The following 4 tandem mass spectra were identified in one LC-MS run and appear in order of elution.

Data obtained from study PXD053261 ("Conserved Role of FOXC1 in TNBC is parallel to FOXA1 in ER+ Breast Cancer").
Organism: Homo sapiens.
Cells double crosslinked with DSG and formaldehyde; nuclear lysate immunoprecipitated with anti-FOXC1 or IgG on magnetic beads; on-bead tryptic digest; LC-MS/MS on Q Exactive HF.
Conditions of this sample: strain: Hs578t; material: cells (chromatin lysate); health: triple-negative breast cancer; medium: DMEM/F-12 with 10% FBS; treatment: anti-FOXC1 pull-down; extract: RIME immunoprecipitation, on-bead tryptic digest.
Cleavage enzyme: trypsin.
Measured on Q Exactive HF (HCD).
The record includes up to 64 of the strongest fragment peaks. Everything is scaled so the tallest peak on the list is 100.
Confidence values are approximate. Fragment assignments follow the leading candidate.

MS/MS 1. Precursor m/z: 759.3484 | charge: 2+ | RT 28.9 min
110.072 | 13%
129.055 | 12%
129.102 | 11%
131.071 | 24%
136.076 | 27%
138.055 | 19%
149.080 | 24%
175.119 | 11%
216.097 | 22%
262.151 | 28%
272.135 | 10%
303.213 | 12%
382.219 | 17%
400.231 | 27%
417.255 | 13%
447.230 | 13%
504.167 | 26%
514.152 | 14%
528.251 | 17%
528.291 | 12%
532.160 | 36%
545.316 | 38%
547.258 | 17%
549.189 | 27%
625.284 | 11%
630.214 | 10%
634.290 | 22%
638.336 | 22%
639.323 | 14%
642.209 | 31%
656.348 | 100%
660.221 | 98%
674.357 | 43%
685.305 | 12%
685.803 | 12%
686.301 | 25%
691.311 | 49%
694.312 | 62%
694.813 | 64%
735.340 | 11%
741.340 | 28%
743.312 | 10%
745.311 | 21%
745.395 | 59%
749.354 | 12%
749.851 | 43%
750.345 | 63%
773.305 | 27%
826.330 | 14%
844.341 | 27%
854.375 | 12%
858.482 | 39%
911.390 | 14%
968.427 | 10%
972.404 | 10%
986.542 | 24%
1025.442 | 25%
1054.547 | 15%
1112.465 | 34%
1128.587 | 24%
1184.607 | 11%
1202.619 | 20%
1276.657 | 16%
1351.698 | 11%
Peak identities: 303.213 -> y2 +RK, 417.255 -> y3 +N, 545.316 -> y4 +Q, 674.357 -> y5 +E, 745.395 -> y6 +A, 858.482 -> y7 +L, 986.542 -> y8 +Q, 216.097 -> b2 +SQ, 532.160 -> b4 +YE[Cation:Al], 660.221 -> b5 +Q, 773.305 -> b6 +L, 844.341 -> b7 +A, 686.301 -> b11²⁺, 129.102 -> y1-H2O, 400.231 -> y3-NH3, 528.291 -> y4-NH3, 656.348 -> y5-H2O, 514.152 -> b4-H2O, 642.209 -> b5-H2O, 826.330 -> b7-H2O, 504.167 -> a4, 745.311 -> a6, 750.345 -> parent-H2O²⁺, 528.251 -> int. EQNR, 136.076 -> imm. Y
Top hit: SQYEQLAEQNRK with an aluminium ion in place of three protons (+23.958 Da); the site is not settled 90%
Species: Homo sapiens

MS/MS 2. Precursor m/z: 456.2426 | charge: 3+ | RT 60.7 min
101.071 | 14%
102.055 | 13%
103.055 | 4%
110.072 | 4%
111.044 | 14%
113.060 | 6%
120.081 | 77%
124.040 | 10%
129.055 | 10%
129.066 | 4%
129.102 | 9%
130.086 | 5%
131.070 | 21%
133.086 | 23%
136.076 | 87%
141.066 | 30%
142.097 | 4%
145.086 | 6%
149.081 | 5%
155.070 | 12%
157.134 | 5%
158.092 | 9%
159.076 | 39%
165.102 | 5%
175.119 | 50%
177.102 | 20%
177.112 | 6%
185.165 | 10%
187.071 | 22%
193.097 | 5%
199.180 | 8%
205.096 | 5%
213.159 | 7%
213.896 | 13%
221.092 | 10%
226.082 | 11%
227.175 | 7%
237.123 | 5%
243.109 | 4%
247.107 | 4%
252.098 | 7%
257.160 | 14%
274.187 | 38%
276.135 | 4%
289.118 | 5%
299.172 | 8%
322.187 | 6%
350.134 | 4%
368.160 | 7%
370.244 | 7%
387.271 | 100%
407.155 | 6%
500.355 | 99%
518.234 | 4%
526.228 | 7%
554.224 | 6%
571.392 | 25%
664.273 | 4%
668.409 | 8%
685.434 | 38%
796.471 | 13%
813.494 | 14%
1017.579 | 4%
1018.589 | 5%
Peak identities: 175.119 -> y1 +R, 274.187 -> y2 +V, 387.271 -> y3 +I, 500.355 -> y4 +L, 571.392 -> y5 +A, 685.434 -> y6 +N, 813.494 -> y7 +Q, 1017.579 -> y9 +GF, 187.071 -> b2 +GE, 350.134 -> b3 +Y, 407.155 -> b4 +G, 554.224 -> b5 +F, 158.092 -> y1-NH3, 257.160 -> y2-NH3, 370.244 -> y3-NH3, 668.409 -> y6-NH3, 796.471 -> y7-NH3, 664.273 -> b6-H2O, 159.076 -> a2, 526.228 -> a5, 177.102 -> int. GF-CO, 185.165 -> int. IV-CO, 193.097 -> int. YG-CO, 199.180 -> int. LI-CO, 205.096 -> int. GF, 213.159 -> int. IV, 221.092 -> int. YG, 227.175 -> int. LI, 243.109 -> int. QN, 276.135 -> int. FQ, 299.172 -> int. NAL, 368.160 -> int. YGF, 101.071 -> imm. Q, 102.055 -> imm. E, 120.081 -> imm. F, 136.076 -> imm. Y, 1018.589 -> y9 isotope
Top hit: GEYGFQNALIVR 99%
PTMs: none | Precursor error: +1.4 ppm | Species: Bos taurus | Residues the ladder does not order: G1-E2

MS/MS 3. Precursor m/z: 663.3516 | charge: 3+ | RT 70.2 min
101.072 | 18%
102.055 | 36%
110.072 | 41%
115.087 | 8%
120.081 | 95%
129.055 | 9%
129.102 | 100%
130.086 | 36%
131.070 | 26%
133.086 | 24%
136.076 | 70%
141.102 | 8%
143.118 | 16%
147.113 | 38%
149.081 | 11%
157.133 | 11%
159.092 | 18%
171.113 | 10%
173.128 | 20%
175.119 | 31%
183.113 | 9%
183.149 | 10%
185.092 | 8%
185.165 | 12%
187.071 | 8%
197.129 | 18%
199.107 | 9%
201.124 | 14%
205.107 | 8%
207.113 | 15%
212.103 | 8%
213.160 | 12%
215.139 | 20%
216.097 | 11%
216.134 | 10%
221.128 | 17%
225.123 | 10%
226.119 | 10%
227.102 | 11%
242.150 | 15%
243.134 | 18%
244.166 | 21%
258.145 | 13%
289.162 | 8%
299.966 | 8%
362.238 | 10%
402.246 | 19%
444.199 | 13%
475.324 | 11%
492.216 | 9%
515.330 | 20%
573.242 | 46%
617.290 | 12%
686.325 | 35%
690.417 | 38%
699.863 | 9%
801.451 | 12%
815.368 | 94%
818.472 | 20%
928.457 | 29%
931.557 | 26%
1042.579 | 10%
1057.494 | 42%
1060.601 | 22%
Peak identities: 147.113 -> y1 +K, 362.238 -> y3 +SK, 475.324 -> y4 +L, 690.417 -> y6 +SQ, 818.472 -> y7 +Q, 931.557 -> y8 +L, 1060.601 -> y9 +E, 573.242 -> b5, 686.325 -> b6 +L, 815.368 -> b7 +E, 928.457 -> b8 +I, 1057.494 -> b9 +E, 129.102 -> y1-H2O, 130.086 -> y1-NH3, 801.451 -> y7-NH3, 101.072 -> imm. Q, 102.055 -> imm. E, 110.072 -> imm. H
Top hit: HGVQELEIELQSQLSKK and a sodium ion in place of a proton (+21.982 Da), position not fixed by the fragments 90%
Species: Homo sapiens

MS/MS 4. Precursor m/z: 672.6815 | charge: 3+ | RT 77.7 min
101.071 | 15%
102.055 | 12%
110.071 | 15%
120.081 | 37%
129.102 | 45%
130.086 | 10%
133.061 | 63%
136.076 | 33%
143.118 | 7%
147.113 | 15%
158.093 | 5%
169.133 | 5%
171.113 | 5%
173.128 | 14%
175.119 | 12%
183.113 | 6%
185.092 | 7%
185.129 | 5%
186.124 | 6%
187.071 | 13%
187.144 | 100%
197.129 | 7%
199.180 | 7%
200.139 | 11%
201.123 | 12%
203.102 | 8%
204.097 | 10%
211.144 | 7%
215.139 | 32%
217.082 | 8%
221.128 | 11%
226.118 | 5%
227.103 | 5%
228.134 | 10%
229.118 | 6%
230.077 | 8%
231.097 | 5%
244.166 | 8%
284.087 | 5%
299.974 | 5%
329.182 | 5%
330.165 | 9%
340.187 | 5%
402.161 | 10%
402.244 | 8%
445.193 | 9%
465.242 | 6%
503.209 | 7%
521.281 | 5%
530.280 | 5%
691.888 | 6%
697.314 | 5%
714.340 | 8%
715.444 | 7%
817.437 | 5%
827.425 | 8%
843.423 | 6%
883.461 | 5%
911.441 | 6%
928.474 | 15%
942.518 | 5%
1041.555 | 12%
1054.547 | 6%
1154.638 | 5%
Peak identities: 133.061 -> y1 +N, 204.097 -> y2 +A, 215.139 -> b2 +TI, 330.165 -> b3 +D, 445.193 -> b4 +D, 928.474 -> b8, 1041.555 -> b9 +I, 521.281 -> b9²⁺, 1154.638 -> b10 +L, 187.071 -> y2-NH3, 197.129 -> b2-H2O, 911.441 -> b8-NH3, 187.144 -> a2, 329.182 -> int. NLT, 402.161 -> int. TDNA, 101.071 -> imm. Q
Top hit: TIDDLKNQILNLTTDNAN 90%
PTMs: none | Precursor error: +2.8 ppm | Species: Homo sapiens | Residues the ladder does not order: T1-I2, L5-Q8, N11-N16